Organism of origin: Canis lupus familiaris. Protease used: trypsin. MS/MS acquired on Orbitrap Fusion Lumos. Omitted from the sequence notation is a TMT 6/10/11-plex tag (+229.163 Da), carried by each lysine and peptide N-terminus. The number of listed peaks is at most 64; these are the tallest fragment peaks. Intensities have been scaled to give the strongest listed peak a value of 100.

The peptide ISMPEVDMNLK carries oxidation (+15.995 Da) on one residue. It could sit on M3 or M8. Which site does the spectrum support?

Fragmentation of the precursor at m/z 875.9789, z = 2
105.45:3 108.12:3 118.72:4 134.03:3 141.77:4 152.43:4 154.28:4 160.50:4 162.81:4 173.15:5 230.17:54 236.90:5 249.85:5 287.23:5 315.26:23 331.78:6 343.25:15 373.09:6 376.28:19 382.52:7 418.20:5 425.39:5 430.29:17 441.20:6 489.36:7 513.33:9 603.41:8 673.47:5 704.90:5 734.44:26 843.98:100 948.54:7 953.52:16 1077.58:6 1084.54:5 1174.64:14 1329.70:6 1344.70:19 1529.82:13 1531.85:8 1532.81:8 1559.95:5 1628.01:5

Result: site M3, ISM[Oxidation]PEVDMNLK. With the modification on M3 there is a fit to y_4 at 734.44, y_6 at 948.54 and y_8 at 1174.64; with it on M8 there is not.

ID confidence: secure
Peak labels:
m/z 230.17: intact tag
m/z 315.26: a_1
m/z 343.25: b_1
m/z 376.28: y_1
m/z 430.29: b_2
m/z 441.20: internal-PEVD
m/z 489.36: y_2
m/z 513.33: b_3-CH4SO
m/z 603.41: y_3
m/z 734.44: y_4
m/z 843.98: p-CH4SO^2
m/z 948.54: y_6
m/z 953.52: b_7-CH4SO
m/z 1077.58: y_7
m/z 1174.64: y_8
m/z 1344.70: y_10-CH4SO